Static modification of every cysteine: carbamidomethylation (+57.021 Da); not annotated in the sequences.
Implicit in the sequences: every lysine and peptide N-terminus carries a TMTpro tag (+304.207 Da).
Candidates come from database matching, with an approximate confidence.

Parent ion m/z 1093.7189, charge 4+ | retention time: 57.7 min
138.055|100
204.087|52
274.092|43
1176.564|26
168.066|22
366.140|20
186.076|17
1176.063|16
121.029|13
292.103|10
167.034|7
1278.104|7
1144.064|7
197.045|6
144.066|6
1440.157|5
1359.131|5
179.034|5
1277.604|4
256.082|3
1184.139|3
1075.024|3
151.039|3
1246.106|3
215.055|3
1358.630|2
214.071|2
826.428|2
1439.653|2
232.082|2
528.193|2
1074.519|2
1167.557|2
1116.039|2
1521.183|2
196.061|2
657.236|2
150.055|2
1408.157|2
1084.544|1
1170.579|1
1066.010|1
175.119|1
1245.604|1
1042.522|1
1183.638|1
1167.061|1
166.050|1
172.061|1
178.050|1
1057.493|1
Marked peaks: 175.119 y1, 826.428 b5, 1057.493 b7, 1170.579 b8, 1074.519 y9-NH3, 138.055 HexNAc fragment oxonium, 144.066 HexNAc fragment oxonium, 168.066 HexNAc-2H2O oxonium, 186.076 HexNAc-H2O oxonium, 204.087 HexNAc oxonium, 366.140 HexHexNAc oxonium, 528.193 Hex2HexNAc oxonium, 1176.063 Y1++, 1277.604 Y2++, 1358.630 Y3++, 1439.653 Y4++, 1176.564 Y1++ isotope, 1278.104 Y2++ isotope, 1359.131 Y3++ isotope, 1440.157 Y4++ isotope
Peptide matches: {"GTFTDCALANM(ox)TEQIR, glycosylated (about 2223 Da of glycan, composition uncertain), taking the precursor as the M+1 isotope peak": "90%"}
Measured neutral mass: 4370.846 Da

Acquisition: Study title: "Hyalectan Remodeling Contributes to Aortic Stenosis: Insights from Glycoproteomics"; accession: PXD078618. The specimen is from Homo sapiens. The sample: material: aortic valve leaflet; extract: guanidine HCl extract, glycopeptide enriched (HILIC-Z); multiplexed groups: control valve, noncalcified and calcified regions of diseased valve, pooled reference. Protein digestion was performed with trypsin. Acquired on Orbitrap Ascend with HCD.